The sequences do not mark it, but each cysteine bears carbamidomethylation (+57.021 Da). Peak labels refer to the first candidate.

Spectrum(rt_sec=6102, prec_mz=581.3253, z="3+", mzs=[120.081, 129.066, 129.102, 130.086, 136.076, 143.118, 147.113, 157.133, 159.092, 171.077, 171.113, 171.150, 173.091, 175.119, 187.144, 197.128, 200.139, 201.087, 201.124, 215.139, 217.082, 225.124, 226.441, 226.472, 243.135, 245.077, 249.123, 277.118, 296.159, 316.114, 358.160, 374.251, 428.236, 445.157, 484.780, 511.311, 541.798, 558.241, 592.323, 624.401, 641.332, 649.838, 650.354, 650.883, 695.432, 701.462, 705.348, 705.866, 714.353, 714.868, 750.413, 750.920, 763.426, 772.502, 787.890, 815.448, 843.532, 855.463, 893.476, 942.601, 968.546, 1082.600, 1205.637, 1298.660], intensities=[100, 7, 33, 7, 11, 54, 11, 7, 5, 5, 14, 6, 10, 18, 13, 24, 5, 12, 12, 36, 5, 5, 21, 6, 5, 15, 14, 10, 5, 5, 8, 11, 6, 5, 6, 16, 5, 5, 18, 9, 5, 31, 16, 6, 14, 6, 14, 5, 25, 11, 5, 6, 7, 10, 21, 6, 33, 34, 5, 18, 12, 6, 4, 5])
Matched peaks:
129.102  y1-H2O
130.086  y1-NH3
147.113  y1
215.139  a2
225.124  b2-H2O
243.135  b2
296.159  b3-H2O
558.241  b5
701.462  y6
750.413  y14^2
750.920  y14^2 M+1
772.502  y7
843.532  y8
942.601  y9
Best match: EIAEDELVAAEALLKK (highly likely)
Modifications: none | Formula: C77H132N18O27 | Calculated monoisotopic mass: 1740.9509 Da | Precursor error: +1.8 ppm | Explained intensity: 21% | Bonds covered: 7 of 15 | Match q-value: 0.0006 | Protein: Laminin subunit alpha-2 (LAMA2, P24043) | Order taken from the database: E1-I2, A3-D5, E6-L7, E11-K15

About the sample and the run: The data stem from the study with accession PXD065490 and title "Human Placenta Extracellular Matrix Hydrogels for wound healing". The sample was sourced from Homo sapiens. Sample conditions: material: decellularized placental extracellular matrix. The digestion used trypsin. For these measurements the instrument was Orbitrap Exploris 480.